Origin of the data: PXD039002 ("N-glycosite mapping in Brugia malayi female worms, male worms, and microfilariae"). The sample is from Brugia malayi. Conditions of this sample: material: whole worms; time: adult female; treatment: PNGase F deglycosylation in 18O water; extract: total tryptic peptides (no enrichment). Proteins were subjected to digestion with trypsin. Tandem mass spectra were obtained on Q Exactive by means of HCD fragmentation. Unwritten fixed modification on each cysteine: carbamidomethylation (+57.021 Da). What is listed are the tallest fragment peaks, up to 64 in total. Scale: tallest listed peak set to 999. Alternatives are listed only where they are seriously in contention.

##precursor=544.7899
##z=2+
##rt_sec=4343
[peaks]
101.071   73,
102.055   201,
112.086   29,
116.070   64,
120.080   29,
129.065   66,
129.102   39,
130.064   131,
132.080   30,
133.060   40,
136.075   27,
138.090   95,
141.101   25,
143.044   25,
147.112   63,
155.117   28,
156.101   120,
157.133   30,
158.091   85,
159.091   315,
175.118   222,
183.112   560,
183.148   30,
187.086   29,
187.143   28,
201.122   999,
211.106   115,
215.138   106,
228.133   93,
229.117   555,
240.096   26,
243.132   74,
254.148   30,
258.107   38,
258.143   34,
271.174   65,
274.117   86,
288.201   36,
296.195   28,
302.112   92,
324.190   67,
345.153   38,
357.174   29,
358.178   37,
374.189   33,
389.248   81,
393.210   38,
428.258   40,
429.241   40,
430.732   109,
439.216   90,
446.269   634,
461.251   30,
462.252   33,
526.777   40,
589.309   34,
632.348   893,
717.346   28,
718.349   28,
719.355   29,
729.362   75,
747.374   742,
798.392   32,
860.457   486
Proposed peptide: EVIDWGTIR - 0.99
Modifications: none | Calculated monoisotopic mass: 1087.5662 Da | Error: -0.9 ppm | Source protein: Adenylosuccinate lyase (bma-adsl-1, A0A0I9N4H5) | Observed mass: 1087.565 Da
Fragment matches: 175.118: y1; 288.201: y2; 389.248: y3; 446.269: y4; 632.348: y5; 747.374: y6; 374.189: y6^2+; 860.457: y7; 430.732: y7^2+; 229.117: b2; 158.091: y1-NH3; 271.174: y2-NH3; 428.258: y4-H2O; 429.241: y4-NH3; 729.362: y6-H2O; 211.106: b2-H2O; 324.190: b3-H2O; 439.216: b4-H2O; 102.055: a1; 201.122: a2; 187.143: internal TI-CO; 215.138: internal TI; 274.117: internal DW-CO; 302.112: internal DW; 345.153: internal WGT; 112.086: immonium R-NH3; 159.091: immonium W